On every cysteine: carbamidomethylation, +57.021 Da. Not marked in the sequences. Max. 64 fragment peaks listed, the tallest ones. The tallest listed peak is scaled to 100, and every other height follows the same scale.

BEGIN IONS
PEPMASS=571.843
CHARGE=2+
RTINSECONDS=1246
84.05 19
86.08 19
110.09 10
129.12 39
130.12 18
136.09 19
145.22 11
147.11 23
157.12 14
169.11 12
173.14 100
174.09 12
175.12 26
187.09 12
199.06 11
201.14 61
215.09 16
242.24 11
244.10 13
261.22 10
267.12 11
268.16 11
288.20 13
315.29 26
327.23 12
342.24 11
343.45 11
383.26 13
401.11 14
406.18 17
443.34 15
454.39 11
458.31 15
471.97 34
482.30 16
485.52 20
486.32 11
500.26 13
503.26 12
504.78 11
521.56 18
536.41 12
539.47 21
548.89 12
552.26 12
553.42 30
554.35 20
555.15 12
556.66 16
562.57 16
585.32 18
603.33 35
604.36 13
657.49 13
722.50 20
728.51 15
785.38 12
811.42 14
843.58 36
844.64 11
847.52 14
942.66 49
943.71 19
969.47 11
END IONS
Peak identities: 147.11 y1, 315.29 y3, 443.34 y4, 657.49 y6, 728.51 y7, 843.58 y8, 942.66 y9, 471.97 y9++, 521.56 y10++, 201.14 b2, 129.12 y1-H2O, 539.47 y5-NH3, 173.14 a2, 86.08 imm L/I, 844.64 y8 13C, 943.71 y9 13C
Call: TVVDATLKPAK
Conf.: 99%
Competing matches: nothing close
Intensity explained: 42%
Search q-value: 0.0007
Source protein: Uncharacterized protein (TGME49_306190, A0A125YVN5)
Position in protein: 322-332
Protein's organism: Toxoplasma gondii
Residues the ladder does not order: T6-L7, P9-A10

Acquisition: The sample was taken from Toxoplasma gondii. The peptides come from proteins digested with trypsin. Spectra were acquired on Orbitrap Eclipse. MS2 resolution: low (0.5 m/z tolerance).